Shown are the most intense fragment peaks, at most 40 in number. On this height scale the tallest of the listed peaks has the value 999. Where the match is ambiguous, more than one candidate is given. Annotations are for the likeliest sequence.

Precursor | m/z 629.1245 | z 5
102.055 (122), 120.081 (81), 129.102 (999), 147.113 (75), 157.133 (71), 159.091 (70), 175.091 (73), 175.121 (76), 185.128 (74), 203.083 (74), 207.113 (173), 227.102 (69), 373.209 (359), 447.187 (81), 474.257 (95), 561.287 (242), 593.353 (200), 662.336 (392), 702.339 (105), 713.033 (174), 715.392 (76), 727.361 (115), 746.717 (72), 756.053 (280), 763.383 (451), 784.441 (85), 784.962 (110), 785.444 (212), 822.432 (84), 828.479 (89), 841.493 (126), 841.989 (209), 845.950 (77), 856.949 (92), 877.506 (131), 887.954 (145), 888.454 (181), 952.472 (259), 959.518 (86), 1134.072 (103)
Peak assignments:
* 129.102 = y1-H2O
* 763.383 = y7
* 662.336 = y6
* 373.209 = y3
* 756.053 = b19+++
* 561.287 = y5
* 713.033 = b18+++
* 207.113 = a2
* 102.055 = imm(E)
* 474.257 = y4
* 120.081 = imm(F)
* 447.187 = internal PSFD
* 845.950 = b14++
* 147.113 = y1
* 159.091 = imm(W)
Putative peptide: SFKPVTPSNRYKVWPSFDEITTSTPEK (prob. 90%)
Modifications: none; Precursor error: +1.4 ppm; Intensity explained: 56%; From protein: Large ribosomal subunit protein uL2 (rplB, B2UMT7); Position in protein: 5-31; Neutral mass: 3140.586 Da; Order not fixed by the main ion series: S1-W14, P15-D18, P25-E26

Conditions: Taxon: Akkermansia muciniphila ATCC BAA-835. Conditions of this sample: strain: MucT (ATCC BAA-835); material: cells; medium: basal medium; treatment: vehicle control; time: 21 h. Peptides were generated by digestion with trypsin. The peptide ions were fragmented by HCD; the mass spectrometer was Orbitrap Exploris 480.